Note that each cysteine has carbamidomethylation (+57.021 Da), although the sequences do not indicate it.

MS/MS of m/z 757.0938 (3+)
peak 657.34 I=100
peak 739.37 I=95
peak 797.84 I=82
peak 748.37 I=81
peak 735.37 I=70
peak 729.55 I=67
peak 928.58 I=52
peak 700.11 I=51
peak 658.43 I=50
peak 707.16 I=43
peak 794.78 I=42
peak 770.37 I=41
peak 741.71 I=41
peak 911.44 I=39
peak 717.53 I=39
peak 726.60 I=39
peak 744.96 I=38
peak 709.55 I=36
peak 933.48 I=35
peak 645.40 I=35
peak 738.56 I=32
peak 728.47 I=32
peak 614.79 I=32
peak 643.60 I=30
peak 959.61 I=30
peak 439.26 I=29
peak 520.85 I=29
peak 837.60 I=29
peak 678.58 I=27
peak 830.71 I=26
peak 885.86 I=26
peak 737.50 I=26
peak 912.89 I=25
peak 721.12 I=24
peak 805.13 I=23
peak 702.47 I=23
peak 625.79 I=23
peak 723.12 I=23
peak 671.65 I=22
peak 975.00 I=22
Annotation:
657.34: y(6)
770.37: y(7)
928.58: y(9)
717.53: b(6)
959.61: b(8)
614.79: b(11) 2+
671.65: b(12) 2+
700.11: b(13) 2+
658.43: y(6) iso1
Best candidate: VTQLQFQNVGLIGTLPASLNR
ID confidence: 90%
Modified residues: none
Formula: C101H169N29O30
Calculated monoisotopic mass: 2268.2590 Da
Share of listed intensity explained: 26%
Cleavages seen: 7 of 20
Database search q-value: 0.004
Species: Ceratopteris richardii
Measured neutral mass: 2268.260 Da
Residues whose order the peaks leave open: V1-F6, Q7-N8, V9-L11, P16-R21

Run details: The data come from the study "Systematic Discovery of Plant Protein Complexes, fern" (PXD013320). The origin of the sample is Ceratopteris richardii. Experimental condition: run type: fraction series; material: frond extract; extract: native extract, size exclusion chromatography. The protein sample was treated with trypsin for digestion. The data come from Orbitrap Fusion. The fragment scans are low resolution (about ±0.5 m/z).